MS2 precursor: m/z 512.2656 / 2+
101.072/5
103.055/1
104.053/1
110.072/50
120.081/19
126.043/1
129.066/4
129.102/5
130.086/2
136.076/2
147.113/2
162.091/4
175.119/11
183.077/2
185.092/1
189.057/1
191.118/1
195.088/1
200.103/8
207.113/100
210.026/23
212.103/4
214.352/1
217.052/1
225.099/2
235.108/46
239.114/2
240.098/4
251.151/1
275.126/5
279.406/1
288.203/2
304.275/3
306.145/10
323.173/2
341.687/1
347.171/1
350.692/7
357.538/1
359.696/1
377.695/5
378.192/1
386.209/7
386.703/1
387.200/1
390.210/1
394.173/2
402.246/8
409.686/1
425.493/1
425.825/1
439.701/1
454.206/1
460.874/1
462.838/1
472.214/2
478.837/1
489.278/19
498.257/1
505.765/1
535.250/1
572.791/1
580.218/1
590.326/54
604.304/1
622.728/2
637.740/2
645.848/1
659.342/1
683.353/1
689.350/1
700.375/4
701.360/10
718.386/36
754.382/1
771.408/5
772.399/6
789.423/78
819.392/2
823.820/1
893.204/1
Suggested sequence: SFAQTSNLR
Reliability: 0.99
Mods: none; Calculated mass: 1022.5145 Da; Precursor mass error: +2.1 ppm; Intensity explained: 72%; Protein's organism: Homo sapiens; Measured neutral mass: 1022.517 Da; Order taken from the database: S1-F2
Identified fragments:
207.11: a2
789.42: y7
590.33: y5
235.11: b2
718.39: y6
120.08: imm. F
489.28: y4
175.12: y1
701.36: y6-NH3
306.15: b3
200.10: AQ internal
402.25: y3
350.69: y6-H2O++
386.21: y7-H2O++
772.40: y7-NH3
101.07: imm. Q
771.41: y7-H2O
700.38: y6-H2O
288.20: y2
386.70: y7-NH3++
347.17: FAQ internal
535.25: b5
359.70: y6++

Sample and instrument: Species of origin: Homo sapiens. Experimental condition: strain: U2OS; material: cells; method: Q Exactive HF; fraction: F4. The digest was prepared with trypsin. Peptides were fragmented with HCD.